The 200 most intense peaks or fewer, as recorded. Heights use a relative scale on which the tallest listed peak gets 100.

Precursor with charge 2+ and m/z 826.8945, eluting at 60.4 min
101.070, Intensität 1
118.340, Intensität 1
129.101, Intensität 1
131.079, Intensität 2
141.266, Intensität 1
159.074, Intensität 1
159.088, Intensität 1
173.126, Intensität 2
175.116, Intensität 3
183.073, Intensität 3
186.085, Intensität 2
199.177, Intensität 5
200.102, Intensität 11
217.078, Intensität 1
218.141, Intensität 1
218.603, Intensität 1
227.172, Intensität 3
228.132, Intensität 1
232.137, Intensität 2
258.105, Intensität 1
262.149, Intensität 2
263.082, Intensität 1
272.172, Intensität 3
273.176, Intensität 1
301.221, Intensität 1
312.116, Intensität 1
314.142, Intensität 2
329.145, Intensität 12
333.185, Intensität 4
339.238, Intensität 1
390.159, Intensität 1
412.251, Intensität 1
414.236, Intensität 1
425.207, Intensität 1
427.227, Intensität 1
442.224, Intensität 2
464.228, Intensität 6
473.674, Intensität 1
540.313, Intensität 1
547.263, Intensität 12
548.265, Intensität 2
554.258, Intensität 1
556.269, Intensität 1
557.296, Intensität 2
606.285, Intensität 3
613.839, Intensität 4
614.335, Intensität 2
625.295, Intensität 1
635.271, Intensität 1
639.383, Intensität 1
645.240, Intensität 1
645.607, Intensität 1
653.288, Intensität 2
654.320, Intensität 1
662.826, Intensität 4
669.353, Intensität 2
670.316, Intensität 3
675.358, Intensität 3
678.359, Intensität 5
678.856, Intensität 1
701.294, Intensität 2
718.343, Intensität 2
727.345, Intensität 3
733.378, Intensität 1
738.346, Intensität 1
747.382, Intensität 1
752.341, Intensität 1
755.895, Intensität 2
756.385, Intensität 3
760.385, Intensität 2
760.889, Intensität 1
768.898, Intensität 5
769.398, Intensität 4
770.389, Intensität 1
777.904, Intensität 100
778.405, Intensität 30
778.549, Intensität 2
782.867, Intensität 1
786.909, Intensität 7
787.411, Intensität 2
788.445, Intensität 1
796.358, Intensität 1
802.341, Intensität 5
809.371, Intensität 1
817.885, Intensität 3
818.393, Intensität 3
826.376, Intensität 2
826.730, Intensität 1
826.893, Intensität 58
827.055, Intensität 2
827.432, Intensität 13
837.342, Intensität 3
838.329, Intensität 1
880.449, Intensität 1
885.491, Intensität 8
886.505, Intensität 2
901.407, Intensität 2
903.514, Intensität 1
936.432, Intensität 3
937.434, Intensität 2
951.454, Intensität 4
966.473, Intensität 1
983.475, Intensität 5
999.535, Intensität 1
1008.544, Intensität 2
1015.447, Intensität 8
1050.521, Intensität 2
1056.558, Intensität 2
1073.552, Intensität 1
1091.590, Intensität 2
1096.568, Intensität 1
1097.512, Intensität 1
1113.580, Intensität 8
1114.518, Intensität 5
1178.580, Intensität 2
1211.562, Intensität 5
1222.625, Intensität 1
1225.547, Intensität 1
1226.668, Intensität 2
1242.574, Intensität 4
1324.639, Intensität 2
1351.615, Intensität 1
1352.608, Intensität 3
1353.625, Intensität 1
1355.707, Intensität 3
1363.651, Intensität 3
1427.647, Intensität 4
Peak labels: [(101.070, "imm. Q"), (159.074, "internal TG"), (175.116, "y1"), (183.073, "b2-NH3"), (200.102, "b2"), (228.132, "internal LGG"), (232.137, "y2"), (312.116, "b3-NH3"), (329.145, "b3"), (333.185, "y3"), (339.238, "internal PLK"), (414.236, "a4"), (425.207, "b4-NH3"), (442.224, "b4"), (464.228, "y4"), (547.263, "y5-H3PO4"), (548.265, "y5-H3PO4 isotope"), (556.269, "b6"), (557.296, "y11-H3PO4++"), (606.285, "y11++"), (613.839, "y12-H3PO4++"), (614.335, "y12-H3PO4++ isotope"), (645.240, "y5"), (653.288, "b7-NH3"), (654.320, "y12-NH3++"), (662.826, "y12++"), (670.316, "b7"), (675.358, "y6-H3PO4"), (678.359, "y13-H3PO4++"), (678.856, "y13-H3PO4++ isotope"), (718.343, "y13-H2O++"), (727.345, "y13++"), (752.341, "internal PLKT[Phospho]MT"), (777.904, "precursor-H3PO4++"), (778.405, "precursor-H3PO4++ isotope"), (782.867, "y14-NH3++"), (788.445, "y7-H3PO4"), (817.885, "precursor-H2O++"), (818.393, "precursor-H2O++ isotope"), (826.893, "precursor++"), (880.449, "b9"), (885.491, "y8-H3PO4"), (983.475, "y8"), (999.535, "y9-H3PO4"), (1008.544, "b10"), (1056.558, "y10-H3PO4"), (1091.590, "b11-H3PO4"), (1097.512, "y9"), (1113.580, "y11-H3PO4"), (1211.562, "y11"), (1222.625, "b12-H3PO4"), (1226.668, "y12-H3PO4"), (1324.639, "y12"), (1355.707, "y13-H3PO4")]
Top candidate: AQELGGNPLKT[Phospho]MTGR
Confidence in the match: very strong, 99%
Could also be: none in contention
Modifications: phosphorylation on T11
Chemical formula: C65H114N21O25PS
Theoretical neutral mass: 1651.7753 Da
Matched intensity: 69%
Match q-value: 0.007
Taxon: Marchantia polymorpha
Stretches of unproven order: A1-Q2, P8-L9

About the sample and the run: Organism: Marchantia polymorpha. Experimental condition: run type: fraction series; material: thallus with rhizoids; pooled conditions: Tak-1, Tak-2, Mpfer-1, Mpmri-1; extract: strong cation exchange fractionation; fraction: SCX fraction 5. Peptides were generated by digestion with trypsin. The peptide ions were fragmented by HCD; the mass spectrometer was Q Exactive Plus.